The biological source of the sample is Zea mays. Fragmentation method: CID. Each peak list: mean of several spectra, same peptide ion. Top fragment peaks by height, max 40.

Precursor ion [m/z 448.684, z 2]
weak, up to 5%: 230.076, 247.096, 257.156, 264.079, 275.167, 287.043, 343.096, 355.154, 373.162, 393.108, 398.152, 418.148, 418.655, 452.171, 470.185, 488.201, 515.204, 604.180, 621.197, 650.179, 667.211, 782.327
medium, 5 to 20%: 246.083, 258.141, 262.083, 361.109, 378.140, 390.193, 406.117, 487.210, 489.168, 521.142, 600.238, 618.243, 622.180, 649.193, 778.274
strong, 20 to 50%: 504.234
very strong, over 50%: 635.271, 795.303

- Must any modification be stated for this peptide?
  Yes, modified as follows: carbamidomethylation on C2.

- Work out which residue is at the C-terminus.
  K (lysine).

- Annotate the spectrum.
  y2 +QK: 275.167
y3 +D: 390.193
y4 +N: 504.234
y5 +M: 635.271
y6 +C(+57.02): 795.303
y6++: 398.152
b2 +TC(+57.02): 262.083
b5 +MND: 622.180
y2-H2O: 257.156
y2-NH3: 258.141
y3-NH3: 373.162
y4-NH3: 487.210
y5-NH3: 618.243
y6-NH3: 778.274
b5-H2O: 604.180
int. ND: 230.076
int. MN: 246.083
int. MND: 361.109
int. C(+57.02)MN: 406.117
int. MNDQ: 489.168
int. C(+57.02)MND: 521.142

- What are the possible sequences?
  * TC(+57.02)MNDQK | 99%

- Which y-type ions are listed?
  y2, y3, y4, y5 and y6.